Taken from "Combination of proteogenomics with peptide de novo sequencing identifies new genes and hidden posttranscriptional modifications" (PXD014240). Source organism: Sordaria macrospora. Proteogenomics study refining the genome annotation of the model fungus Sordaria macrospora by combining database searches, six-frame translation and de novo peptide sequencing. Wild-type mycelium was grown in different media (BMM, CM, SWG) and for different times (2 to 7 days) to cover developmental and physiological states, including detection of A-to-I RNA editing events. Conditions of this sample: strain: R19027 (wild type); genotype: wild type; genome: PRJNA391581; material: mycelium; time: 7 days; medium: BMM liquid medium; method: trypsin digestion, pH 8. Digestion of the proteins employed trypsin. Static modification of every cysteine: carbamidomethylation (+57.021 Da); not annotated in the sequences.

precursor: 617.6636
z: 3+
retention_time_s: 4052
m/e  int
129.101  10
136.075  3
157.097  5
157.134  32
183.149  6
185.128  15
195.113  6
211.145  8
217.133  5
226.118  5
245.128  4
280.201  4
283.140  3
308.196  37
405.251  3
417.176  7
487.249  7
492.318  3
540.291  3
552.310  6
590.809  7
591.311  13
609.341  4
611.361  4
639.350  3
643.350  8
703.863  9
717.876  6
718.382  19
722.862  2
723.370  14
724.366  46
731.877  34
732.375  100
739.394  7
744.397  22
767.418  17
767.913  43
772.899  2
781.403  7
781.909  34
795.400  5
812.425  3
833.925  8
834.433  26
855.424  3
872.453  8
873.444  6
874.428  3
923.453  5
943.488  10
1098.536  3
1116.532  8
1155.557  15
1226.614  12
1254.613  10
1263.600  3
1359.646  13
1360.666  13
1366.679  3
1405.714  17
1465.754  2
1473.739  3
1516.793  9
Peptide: ALPPLPFGDAQTRPQGVS - 0.90
Modified residues: none
Precursor error: +0.2 ppm
Protein: 1-phosphatidylinositol-4-phosphate 5-kinase (SMACR_08733, A0A8S9A0U1)
Protein positions: 1028-1045
Protein's organism: Sordaria macrospora
Residues whose order the peaks leave open: A1-L2, P3-L5, P6-D9, P14-S18
What each peak is: 157.134 is a2+, 185.128 is b2+, 487.249 is y5+, 492.318 is b5+, 643.350 is y6+, 744.397 is y7+, 833.925 is y16++, 855.424 is y8-NH3+, 872.453 is y8+, 943.488 is y9+, 1359.646 is y13+